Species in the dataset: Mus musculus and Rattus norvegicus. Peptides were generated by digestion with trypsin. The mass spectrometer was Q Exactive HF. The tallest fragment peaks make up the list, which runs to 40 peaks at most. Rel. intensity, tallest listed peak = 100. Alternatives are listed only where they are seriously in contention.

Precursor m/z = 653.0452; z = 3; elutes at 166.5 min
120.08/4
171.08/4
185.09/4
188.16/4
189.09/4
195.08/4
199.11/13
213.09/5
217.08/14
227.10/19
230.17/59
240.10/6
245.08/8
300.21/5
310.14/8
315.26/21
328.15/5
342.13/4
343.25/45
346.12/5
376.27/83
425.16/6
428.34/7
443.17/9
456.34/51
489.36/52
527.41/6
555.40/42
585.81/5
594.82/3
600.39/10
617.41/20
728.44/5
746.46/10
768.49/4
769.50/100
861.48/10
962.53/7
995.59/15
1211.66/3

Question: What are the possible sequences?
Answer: (+229.16)-LLVVDPETDEQLK(+229.16), 99%

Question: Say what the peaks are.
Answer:
- int DP-CO, 185.09
- int TD-CO, 189.09
- int PE-CO, 199.11
- int DP, 213.09
- int TD, 217.08
- int PE, 227.10
- tag ion, 230.17
- int DE, 245.08
- int PET-H2O, 310.14
- a1, 315.26
- int PET, 328.15
- int DPE, 342.13
- b1, 343.25
- int ETD, 346.12
- y1, 376.27
- a2, 428.34
- int DPET, 443.17
- b2, 456.34
- y2, 489.36
- a3, 527.41
- b3, 555.40
- y8-H2O^2, 585.81
- y8^2, 594.82
- y3-NH3, 600.39
- y3, 617.41
- y4-H2O, 728.44
- y4, 746.46
- b5, 769.50
- y5, 861.48
- y6, 962.53
- b7, 995.59
- b9, 1211.66

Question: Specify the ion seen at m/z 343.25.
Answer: The peak at m/z 343.25 belongs to b1, i.e. the first residue (L), charge 1+.

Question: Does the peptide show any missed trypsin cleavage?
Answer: It has none.